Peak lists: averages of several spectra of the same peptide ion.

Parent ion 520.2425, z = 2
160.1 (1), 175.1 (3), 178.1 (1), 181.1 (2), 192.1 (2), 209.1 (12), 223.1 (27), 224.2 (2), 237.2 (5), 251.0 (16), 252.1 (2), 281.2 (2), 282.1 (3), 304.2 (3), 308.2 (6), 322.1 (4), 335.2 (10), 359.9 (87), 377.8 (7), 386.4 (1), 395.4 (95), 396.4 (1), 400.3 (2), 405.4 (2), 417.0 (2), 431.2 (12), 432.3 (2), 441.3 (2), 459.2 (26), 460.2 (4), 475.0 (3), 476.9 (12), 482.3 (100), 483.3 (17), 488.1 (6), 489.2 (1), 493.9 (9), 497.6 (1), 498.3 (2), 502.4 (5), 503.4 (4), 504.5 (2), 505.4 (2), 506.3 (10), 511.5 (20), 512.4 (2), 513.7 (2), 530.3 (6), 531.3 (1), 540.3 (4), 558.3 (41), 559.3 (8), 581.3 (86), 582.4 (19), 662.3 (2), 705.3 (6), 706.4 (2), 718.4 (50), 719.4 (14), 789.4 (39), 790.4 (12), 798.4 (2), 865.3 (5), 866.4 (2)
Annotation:
- y1, 175.1
- a2, 223.1
- b2, 251.0
- b3-H2O, 304.2
- b3, 322.1
- y2, 335.2
- y5++, 359.9
- y6++, 395.4
- a4, 431.2
- b4, 459.2
- b4 iso1, 460.2
- y7++, 476.9
- y3, 482.3
- y3 iso1, 483.3
- prec-H2O++, 511.5
- a5, 530.3
- b5-H2O, 540.3
- b5, 558.3
- b5 iso1, 559.3
- y4, 581.3
- y4 iso1, 582.4
- b6, 705.3
- b6 iso1, 706.4
- y5, 718.4
- y5 iso1, 719.4
- y6, 789.4
- y6 iso1, 790.4
- b7, 865.3
- b7 iso1, 866.4
Candidates: {"SYAHVFC(+57.02)R": "near certain"}
Monoisotopic mass: 1038.4705 Da | Share of listed intensity explained: 87% | Backbone bonds with an ion: 7 of 7 | Order taken from the database: none

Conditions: Source organism: Gallus gallus. Peptide fragmentation: CID. Fragment masses are of low resolution, good to about 0.5 m/z.